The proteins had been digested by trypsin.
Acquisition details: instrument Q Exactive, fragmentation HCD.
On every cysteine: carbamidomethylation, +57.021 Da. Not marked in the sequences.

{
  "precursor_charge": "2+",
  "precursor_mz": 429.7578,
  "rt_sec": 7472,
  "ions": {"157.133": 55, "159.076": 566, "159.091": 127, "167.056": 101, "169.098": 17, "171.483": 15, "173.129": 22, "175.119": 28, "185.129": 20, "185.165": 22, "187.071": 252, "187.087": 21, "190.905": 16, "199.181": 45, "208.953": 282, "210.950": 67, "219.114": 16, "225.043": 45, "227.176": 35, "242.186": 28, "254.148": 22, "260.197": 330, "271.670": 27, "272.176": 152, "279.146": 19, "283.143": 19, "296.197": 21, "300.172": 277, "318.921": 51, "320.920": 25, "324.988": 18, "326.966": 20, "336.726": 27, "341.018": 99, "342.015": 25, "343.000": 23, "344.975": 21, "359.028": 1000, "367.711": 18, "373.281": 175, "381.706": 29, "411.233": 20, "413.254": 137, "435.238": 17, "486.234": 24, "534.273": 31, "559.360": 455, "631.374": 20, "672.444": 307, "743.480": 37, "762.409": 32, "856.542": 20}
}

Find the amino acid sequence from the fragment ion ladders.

The neutral mass of the precursor (m/z 429.7578, 2+) is 857.501 Da.

y ions read from the C-terminal end; the starting point is water plus a proton (19.018):
y2 260.197: +241.179 = possibly K + L/I (order not shown)
y3 373.281: +113.084 = L/I
y4 559.360: +186.079 = W
y5 672.444: +113.084 = L/I
y6 743.480: +71.036 = A
Mass difference, last y ion to MH+: 115.03 = D

The b series goes from the N-terminus, and its starting value is a proton (1.007):
b ion 187.071: +186.064 = possibly W, or A + D, or E + G (order not shown)
b ion 486.234: +299.163 = possibly L/I + W (order not shown)
End of the b ladder to MH+ - H2O: 354.26 = a gap, left open

These singly charged ions give only part of the sequence: DALWL[241.179 Da]. Read L as L or I.

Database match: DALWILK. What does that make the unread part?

LK weighs 241.179, for the gap of 241.179.
Calculated mass 857.501 Da; observed 857.501 Da.

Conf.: very strong
Annotated peaks: 157.133 int. AL-CO, 159.076 a2, 159.091 immonium W, 185.129 int. AL, 187.071 b2, 199.181 int. IL-CO, 227.176 int. IL, 242.186 y2-H2O, 260.197 y2, 271.670 y4-NH3++, 272.176 int. LW-CO, 300.172 int. LW, 336.726 y5++, 373.281 y3, 413.254 int. LWI, 486.234 b4, 559.360 y4, 672.444 y5, 743.480 y6